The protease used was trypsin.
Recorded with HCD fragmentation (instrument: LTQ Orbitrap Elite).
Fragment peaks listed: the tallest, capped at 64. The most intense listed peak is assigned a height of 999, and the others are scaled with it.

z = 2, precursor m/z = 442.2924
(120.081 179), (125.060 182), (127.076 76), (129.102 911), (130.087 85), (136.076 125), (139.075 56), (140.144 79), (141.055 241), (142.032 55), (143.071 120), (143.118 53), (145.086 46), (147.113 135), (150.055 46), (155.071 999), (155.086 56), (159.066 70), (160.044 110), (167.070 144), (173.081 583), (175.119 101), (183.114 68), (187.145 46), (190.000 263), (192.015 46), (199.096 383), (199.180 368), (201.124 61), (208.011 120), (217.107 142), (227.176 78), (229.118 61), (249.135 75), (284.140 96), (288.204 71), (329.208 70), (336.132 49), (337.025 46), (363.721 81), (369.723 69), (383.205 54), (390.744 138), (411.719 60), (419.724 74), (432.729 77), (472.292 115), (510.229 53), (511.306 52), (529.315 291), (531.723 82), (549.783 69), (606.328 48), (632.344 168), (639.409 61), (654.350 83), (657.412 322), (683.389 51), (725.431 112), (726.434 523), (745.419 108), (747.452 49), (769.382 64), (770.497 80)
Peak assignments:
- 147.113: y1
- 529.315: y4
- 657.412: y5
- 329.208: y5 2+
- 770.497: y6
- 227.176: b2
- 129.102: y1-H2O
- 130.087: y1-NH3
- 511.306: y4-H2O
- 199.180: a2
Best candidate: LIKPWVK [highly likely]
Modified residues: none
Elemental formula: C45H74N10O8
Intensity explained: 26%
Backbone bonds with an ion: 4 of 6
Precursor neutral mass: 882.570 Da
Residues the ladder does not order: P4-V6